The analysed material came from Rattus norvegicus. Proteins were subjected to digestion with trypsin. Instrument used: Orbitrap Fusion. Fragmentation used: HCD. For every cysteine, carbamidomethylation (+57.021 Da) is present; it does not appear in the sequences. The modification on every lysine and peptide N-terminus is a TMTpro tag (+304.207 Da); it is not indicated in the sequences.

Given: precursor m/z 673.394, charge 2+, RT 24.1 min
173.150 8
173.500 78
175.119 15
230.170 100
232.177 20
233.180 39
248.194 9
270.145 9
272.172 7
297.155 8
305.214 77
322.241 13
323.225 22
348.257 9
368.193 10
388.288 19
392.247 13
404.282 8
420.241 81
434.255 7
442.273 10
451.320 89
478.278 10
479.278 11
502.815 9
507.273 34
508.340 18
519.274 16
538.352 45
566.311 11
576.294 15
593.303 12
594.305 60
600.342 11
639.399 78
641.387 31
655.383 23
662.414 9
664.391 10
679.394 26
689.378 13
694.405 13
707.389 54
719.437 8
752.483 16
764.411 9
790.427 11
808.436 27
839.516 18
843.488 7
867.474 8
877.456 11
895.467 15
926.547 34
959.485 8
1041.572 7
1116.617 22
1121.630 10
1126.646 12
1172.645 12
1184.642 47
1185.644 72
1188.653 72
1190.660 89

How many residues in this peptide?
7 residues.

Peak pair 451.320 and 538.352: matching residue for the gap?
The peaks are 87.032 apart, matching serine (S) with residue mass 87.032.

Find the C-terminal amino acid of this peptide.
Lysine (K)

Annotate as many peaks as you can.
451.320 (y1 +K); 538.352 (y2 +S); 639.399 (y3 +T); 752.483 (y4 +L); 839.516 (y5 +S); 926.547 (y6 +S); 420.241 (b1 +D); 507.273 (b2 +S); 594.305 (b3 +S); 707.389 (b4 +L); 808.436 (b5 +T); 895.467 (b6 +S); 576.294 (b3-18); 689.378 (b4-18); 790.427 (b5-18); 877.456 (b6-18); 392.247 (a1); 479.278 (a2); 566.311 (a3); 679.394 (a4); 867.474 (a6); 664.391 (precursor-18^2); 305.214 (tag ion)

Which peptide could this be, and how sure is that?
DSSLTSK (0.85) or DSSITSK (0.15)
Mass alone cannot separate the I and L versions.

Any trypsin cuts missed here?
Missed cleavages: none.

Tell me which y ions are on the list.
y1, y2, y3, y4, y5 and y6.

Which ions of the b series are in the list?
b1, b2, b3, b4, b5 and b6.

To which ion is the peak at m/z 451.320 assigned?
The annotation at m/z 451.320 is y1, which stands for the last residue (K), charge 1+.